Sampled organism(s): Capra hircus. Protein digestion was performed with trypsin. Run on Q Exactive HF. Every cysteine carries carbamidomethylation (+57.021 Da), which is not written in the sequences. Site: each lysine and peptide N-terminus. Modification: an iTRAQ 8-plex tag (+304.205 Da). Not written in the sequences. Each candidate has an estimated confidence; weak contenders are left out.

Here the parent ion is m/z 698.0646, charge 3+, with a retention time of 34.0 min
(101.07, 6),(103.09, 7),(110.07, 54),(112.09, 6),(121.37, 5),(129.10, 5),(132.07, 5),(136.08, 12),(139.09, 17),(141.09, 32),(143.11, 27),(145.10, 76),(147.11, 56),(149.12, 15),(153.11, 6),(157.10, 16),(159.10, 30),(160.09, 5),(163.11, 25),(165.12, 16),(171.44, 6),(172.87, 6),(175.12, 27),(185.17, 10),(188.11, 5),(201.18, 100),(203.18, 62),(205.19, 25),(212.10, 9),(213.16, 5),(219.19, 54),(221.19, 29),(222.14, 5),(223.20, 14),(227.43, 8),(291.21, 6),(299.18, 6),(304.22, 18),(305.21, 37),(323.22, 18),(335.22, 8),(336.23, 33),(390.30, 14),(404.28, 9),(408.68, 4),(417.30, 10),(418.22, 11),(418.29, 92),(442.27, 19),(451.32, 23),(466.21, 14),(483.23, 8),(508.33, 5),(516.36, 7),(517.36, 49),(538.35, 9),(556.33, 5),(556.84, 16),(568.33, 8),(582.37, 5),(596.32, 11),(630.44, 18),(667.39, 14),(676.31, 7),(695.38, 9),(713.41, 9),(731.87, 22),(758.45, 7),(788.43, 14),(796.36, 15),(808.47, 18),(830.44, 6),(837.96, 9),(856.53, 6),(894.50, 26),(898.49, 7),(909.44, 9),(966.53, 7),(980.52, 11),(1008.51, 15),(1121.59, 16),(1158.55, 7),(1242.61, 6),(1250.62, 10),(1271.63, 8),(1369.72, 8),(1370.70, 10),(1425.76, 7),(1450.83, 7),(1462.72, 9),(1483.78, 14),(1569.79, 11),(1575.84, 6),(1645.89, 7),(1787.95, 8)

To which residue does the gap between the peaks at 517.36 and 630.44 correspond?
Here the gap is 113.08, a match for leucine or isoleucine (L/I) with its residue mass of 113.08.

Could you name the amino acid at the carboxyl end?
Lysine, K.

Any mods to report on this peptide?
No modification to report.

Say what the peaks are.
112.09 → imm. R-NH3
305.21 → tag ion
390.30 → a1
418.29 → b1
451.32 → y1
517.36 → b2
538.35 → y2
556.84 → b7++
630.44 → b3
667.39 → y3
713.41 → b10++
731.87 → y10++
788.43 → y11++
837.96 → y12++
980.52 → y6
1425.76 → b10
1462.72 → y10
1575.84 → y11

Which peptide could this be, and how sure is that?
LVIPNRDPTDESK
Posterior probability: 0.99